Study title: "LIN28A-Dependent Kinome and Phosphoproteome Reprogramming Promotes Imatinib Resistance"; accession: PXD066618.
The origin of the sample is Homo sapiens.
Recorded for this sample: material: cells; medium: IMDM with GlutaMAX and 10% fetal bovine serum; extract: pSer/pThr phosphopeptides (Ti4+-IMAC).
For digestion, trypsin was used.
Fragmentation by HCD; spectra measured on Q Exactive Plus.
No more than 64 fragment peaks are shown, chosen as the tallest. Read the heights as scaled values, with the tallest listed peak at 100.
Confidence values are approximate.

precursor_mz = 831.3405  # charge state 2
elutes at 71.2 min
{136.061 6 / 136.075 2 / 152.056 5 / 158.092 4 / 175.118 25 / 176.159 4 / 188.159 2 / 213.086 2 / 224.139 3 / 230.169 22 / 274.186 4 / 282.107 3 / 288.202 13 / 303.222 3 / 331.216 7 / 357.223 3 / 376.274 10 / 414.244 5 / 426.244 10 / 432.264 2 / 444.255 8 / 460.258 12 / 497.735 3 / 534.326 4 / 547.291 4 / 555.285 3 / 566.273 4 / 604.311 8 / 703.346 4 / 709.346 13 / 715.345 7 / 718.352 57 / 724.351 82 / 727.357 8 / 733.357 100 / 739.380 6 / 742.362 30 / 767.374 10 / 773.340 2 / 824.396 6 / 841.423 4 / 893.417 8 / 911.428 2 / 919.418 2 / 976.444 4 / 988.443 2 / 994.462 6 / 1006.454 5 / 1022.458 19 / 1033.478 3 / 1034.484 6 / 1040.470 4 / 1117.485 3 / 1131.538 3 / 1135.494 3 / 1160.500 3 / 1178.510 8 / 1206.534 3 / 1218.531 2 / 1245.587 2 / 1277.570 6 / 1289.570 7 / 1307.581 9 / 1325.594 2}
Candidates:
* (tmt)-TESGYGSES(ph)S(ph)LR - possible, 60%
* (tmt)-TESGYGS(ph)ESS(ph)LR - unlikely, 35%
Protein match: Ceramide transfer protein (CERT1, Q9Y5P4) | Protein positions: 117-128 | Organism: Homo sapiens | Measured neutral mass: 1660.666 Da
Fragment matches, taking the likeliest candidate:
{136.061 6 <n/a> / 136.075 2 <Y immonium> / 152.056 5 <n/a> / 158.092 4 <y1-NH3> / 175.118 25 <y1> / 176.159 4 <n/a> / 188.159 2 <n/a> / 213.086 2 <n/a> / 224.139 3 <n/a> / 230.169 22 <whole tag> / 274.186 4 <n/a> / 282.107 3 <n/a> / 288.202 13 <y2> / 303.222 3 <a1> / 331.216 7 <b1> / 357.223 3 <y3-H3PO4> / 376.274 10 <n/a> / 414.244 5 <n/a> / 426.244 10 <n/a> / 432.264 2 <a2> / 444.255 8 <n/a> / 460.258 12 <b2> / 497.735 3 <n/a> / 534.326 4 <n/a> / 547.291 4 <b3> / 555.285 3 <n/a> / 566.273 4 <n/a> / 604.311 8 <b4> / 703.346 4 <n/a> / 709.346 13 <n/a> / 715.345 7 <n/a> / 718.352 57 <n/a> / 724.351 82 <n/a> / 727.357 8 <n/a> / 733.357 100 <n/a> / 739.380 6 <a5> / 742.362 30 <n/a> / 767.374 10 <b5> / 773.340 2 <n/a> / 824.396 6 <b6> / 841.423 4 <n/a> / 893.417 8 <b7-H2O> / 911.428 2 <b7> / 919.418 2 <n/a> / 976.444 4 <n/a> / 988.443 2 <n/a> / 994.462 6 <n/a> / 1006.454 5 <n/a> / 1022.458 19 <b8-H2O> / 1033.478 3 <n/a> / 1034.484 6 <n/a> / 1040.470 4 <b8> / 1117.485 3 <n/a> / 1131.538 3 <n/a> / 1135.494 3 <n/a> / 1160.500 3 <n/a> / 1178.510 8 <n/a> / 1206.534 3 <n/a> / 1218.531 2 <n/a> / 1245.587 2 <n/a> / 1277.570 6 <n/a> / 1289.570 7 <n/a> / 1307.581 9 <n/a> / 1325.594 2 <n/a>}